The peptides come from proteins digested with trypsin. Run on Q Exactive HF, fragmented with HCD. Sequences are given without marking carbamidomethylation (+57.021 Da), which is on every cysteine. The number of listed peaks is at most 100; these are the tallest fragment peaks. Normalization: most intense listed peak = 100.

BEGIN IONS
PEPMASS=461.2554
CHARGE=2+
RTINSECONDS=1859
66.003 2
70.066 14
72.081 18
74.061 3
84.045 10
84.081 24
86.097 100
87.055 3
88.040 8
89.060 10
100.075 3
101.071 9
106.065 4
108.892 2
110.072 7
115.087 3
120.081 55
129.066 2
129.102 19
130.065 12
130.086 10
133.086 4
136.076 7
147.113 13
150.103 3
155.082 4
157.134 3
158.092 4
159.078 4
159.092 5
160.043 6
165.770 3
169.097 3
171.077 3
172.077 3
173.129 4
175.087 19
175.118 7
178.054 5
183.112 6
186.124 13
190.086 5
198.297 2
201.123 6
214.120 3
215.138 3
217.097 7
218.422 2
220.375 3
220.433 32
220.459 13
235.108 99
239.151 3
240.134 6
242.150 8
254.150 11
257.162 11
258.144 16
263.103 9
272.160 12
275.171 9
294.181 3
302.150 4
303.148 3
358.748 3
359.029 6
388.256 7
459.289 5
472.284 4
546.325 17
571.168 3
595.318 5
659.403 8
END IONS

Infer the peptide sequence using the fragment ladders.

The precursor, m/z 461.2554 with charge state 2+, has neutral mass 920.496 Da.

y ladder from the C-terminus, baseline water + proton = 19.018:
y1 147.113: +128.095 = K
y2 275.171: +128.058 = Q
y3 388.256: +113.085 = L/I
y4 459.289: +71.033 = A
y5 546.325: +87.036 = S
y6 659.403: +113.078 = L/I
Taking the last y ion from MH+ leaves 262.10 = a gap that fits D + F, or M + M (order open)

Putting the steps together: [262.10]LSALQK. This is not a full sequence. L stands for leucine or isoleucine, which have the same mass.

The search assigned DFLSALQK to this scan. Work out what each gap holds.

262.10: DF, 262.095 by calculation
The peptide's calculated mass is 920.497 Da.

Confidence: very strong, 99%
Labelled peaks: y1 147.11, y2 275.17, y3 388.26, y4 459.29, y5 546.33, y6 659.40, b2 263.10, y1-H2O 129.10, y1-NH3 130.09, y2-H2O 257.16, y2-NH3 258.14, a1 88.04, a2 235.11, SA internal 159.08, LS-CO internal 173.13, LS-H2O internal 183.11, LS internal 201.12, LQ internal 242.15, LSA-H2O internal 254.15, LSA internal 272.16, imm. Q-NH3 84.05, imm. K-NH3 84.08, imm. L/I 86.10, imm. Q 101.07, imm. F 120.08